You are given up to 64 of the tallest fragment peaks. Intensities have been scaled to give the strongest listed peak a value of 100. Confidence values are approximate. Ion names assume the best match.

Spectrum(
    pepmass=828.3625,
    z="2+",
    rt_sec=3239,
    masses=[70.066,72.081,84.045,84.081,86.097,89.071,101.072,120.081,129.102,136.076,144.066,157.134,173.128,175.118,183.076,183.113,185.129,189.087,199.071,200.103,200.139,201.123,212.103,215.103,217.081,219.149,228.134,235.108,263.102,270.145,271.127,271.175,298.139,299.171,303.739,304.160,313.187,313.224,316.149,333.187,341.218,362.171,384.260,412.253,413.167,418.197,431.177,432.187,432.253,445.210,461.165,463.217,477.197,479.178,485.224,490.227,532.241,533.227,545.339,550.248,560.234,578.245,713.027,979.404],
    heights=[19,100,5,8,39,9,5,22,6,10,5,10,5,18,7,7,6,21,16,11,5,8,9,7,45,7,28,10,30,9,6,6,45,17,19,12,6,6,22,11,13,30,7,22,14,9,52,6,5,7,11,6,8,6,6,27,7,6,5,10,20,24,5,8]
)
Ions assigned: 175.118 y1, 304.160 y2, 490.227 y4, 979.404 y8, 217.081 b2, 316.149 b3, 431.177 b4, 578.245 b5, 199.071 b2-H2O, 298.139 b3-H2O, 413.167 b4-H2O, 560.234 b5-H2O, 189.087 a2, 550.248 a5, 173.128 int(TV-CO), 183.113 int(TV-H2O), 201.123 int(TV), 212.103 int(PN), 215.103 int(VD), 235.108 int(DF-CO), 263.102 int(DF), 362.171 int(VDF), 463.217 int(TVDF), 70.066 immonium P, 72.081 immonium V, 84.045 immonium E-H2O, 120.081 immonium F, 136.076 immonium Y
First choice: DTVDFVPNYDGEER (0.99)
Modifications: none | Molecular formula: C71H102N18O28 | Bonds covered: 8 of 13 | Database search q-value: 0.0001 | Species: Fructobacillus tropaeoli | Observed mass: 1654.710 Da | Residues the ladder does not order: D1-T2, P7-D10, G11-E12
Likely co-fragmented peptide: AGVIAINQSNAALVSAR (2+, m/z 827.96): 228.134 b3, 333.187 y3, 341.218 b4, 412.253 b5, 432.253 y4, 545.339 y5

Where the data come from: The sample material stems from Fructobacillus tropaeoli. Sample conditions: strain: CRL 2034; material: cell-free extract; medium: MRSf; time: 24 h growth; extract: size-exclusion chromatography selenium peak fraction, trypsin digest. Digest: trypsin. Mass spectrometer: Q Exactive HF. Fragmentation method: HCD.